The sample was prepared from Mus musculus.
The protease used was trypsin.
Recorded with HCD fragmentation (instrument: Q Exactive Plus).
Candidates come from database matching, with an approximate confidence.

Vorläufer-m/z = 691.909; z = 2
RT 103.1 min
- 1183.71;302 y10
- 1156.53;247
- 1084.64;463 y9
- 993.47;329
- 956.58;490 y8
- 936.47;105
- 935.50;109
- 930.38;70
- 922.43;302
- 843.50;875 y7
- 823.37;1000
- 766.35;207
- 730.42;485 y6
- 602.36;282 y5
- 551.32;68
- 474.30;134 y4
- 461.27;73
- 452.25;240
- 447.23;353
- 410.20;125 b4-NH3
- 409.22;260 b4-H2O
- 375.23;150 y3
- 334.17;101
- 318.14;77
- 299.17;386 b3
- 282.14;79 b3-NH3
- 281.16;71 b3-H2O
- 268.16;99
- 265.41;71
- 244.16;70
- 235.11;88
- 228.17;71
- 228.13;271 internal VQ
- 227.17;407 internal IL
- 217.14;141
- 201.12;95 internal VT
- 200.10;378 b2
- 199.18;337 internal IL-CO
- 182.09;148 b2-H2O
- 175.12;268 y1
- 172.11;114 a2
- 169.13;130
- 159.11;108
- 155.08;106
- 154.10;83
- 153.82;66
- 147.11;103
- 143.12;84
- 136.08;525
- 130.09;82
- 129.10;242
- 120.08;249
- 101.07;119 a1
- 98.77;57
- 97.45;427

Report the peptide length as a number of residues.
The peptide has 12 residues.

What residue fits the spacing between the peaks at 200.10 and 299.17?
Gap of 99.07 observed, consistent with residue mass 99.07 for valine (V).

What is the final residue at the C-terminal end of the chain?
It is arginine (R).

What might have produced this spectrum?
{"QAVQILQQVTVR": "99%"}

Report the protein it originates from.
Endophilin-A1 (Sh3gl2, Q62420), residues 228 to 239.

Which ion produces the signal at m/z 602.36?
m/z 602.36, ion y5, the last 5 residues (QVTVR), charge 1+.

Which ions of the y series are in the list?
y1, y3, y4, y5, y6, y7, y8, y9 and y10.

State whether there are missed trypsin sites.
Zero missed sites.